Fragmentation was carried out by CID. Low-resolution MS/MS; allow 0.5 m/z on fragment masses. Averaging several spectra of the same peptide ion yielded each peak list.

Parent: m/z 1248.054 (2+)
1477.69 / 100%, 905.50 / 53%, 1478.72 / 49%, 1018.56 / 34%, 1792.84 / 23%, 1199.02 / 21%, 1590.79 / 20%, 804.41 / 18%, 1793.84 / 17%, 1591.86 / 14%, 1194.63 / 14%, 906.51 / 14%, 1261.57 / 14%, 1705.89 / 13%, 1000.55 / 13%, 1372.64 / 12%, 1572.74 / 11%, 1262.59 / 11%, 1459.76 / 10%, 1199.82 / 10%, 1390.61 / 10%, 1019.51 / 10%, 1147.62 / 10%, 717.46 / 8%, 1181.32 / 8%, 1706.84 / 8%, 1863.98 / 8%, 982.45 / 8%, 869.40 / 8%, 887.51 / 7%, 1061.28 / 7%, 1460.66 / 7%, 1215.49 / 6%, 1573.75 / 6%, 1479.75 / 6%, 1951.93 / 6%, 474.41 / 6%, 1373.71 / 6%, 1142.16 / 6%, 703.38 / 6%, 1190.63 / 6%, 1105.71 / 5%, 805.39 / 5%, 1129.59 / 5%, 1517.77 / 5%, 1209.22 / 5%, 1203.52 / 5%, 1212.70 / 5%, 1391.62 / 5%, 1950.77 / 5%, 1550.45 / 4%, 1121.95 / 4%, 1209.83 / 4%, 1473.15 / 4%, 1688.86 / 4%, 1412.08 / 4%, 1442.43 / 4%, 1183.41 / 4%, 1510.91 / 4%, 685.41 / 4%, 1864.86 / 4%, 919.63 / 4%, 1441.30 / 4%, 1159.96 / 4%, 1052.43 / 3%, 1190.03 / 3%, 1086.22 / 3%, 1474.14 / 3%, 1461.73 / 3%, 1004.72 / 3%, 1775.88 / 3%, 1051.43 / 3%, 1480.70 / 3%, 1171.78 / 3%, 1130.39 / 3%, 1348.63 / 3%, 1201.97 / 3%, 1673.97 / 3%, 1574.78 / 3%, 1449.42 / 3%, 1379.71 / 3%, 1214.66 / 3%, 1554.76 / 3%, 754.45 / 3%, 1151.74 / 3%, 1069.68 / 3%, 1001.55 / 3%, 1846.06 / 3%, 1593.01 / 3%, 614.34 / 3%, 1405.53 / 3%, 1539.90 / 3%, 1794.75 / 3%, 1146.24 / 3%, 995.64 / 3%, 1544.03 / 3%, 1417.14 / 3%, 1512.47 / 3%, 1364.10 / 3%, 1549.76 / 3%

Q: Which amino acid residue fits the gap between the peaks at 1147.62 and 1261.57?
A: Gap: 113.95 | Match: asparagine (N) | Residue mass: 114.04

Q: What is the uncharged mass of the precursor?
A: M = (m/z − 1.00728) × 2 = 2494.093 Da.

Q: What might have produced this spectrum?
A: VC(cam)DLGSASDISENEITSY(ph)LVSR (prob. 0.99)

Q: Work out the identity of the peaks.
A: {"y4": 474.41, "y5": 717.46, "y6": 804.41, "y7": 905.50, "y9": 1147.62, "y10": 1261.57, "y11": 1390.61, "y12": 1477.69, "y14": 1705.89, "y15": 1792.84, "y16": 1863.98, "b7": 703.38, "b11": 1105.71, "b13": 1348.63, "y9-H2O": 1129.59, "y11-H2O": 1372.64, "y14-NH3": 1688.86, "y15-NH3": 1775.88, "b6-H2O": 614.34, "b7-H2O": 685.41, "b15-H2O": 1572.74, "b10-H2O or y8-H2O": 1000.55, "y8 or b10": 1018.56, "y12-H2O or b14-H2O": 1459.76, "y13 or b15": 1590.79, "y6 isotope": 805.39, "y7 isotope": 906.51, "y10 isotope": 1262.59, "y11 isotope": 1391.62, "y12 isotope": 1478.72, "y14 isotope": 1706.84, "y15 isotope": 1793.84, "y16 isotope": 1864.86}

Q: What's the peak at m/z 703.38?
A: m/z 703.38 is due to b7, that is, the first 7 residues (VCDLGSA), charge 1+.

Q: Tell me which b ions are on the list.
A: b7, b11 and b13.

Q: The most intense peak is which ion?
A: The m/z 1477.69 peak is y12, meaning the last 12 residues (SENEITSYLVSR), charge 1+.

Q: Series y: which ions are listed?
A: y4, y5, y6, y7, y9, y10, y11, y12, y14, y15 and y16.